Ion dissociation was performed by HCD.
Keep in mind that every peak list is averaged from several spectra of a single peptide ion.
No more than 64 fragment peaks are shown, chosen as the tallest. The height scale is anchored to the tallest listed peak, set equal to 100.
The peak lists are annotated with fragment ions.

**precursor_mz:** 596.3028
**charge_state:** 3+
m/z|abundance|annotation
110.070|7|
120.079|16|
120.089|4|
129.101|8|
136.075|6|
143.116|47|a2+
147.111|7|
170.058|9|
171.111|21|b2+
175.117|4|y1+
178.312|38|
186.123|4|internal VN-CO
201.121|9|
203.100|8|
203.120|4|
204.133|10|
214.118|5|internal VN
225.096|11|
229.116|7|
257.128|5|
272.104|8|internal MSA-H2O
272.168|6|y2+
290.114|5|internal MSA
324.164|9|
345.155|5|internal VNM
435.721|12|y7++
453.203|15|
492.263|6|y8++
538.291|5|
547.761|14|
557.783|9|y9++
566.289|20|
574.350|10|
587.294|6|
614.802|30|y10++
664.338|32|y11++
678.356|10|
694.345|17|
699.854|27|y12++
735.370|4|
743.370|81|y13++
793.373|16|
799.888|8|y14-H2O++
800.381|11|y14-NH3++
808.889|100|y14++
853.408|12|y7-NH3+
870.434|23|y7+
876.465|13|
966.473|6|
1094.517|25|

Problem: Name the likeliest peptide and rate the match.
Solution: AVMSAVNMLPESERPR 0.99

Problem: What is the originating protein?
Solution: Multifunctional conjugation protein TraI (traI, P14565), residues 1004 to 1019.

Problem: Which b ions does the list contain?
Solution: b2.

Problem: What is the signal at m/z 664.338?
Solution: The peak at m/z 664.338 is assigned to y11++, which represents the last 11 residues (VNMLPESERPR), charge 2+.

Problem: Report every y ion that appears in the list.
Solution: y1, y2, y7, y8, y9, y10, y11, y12, y13 and y14.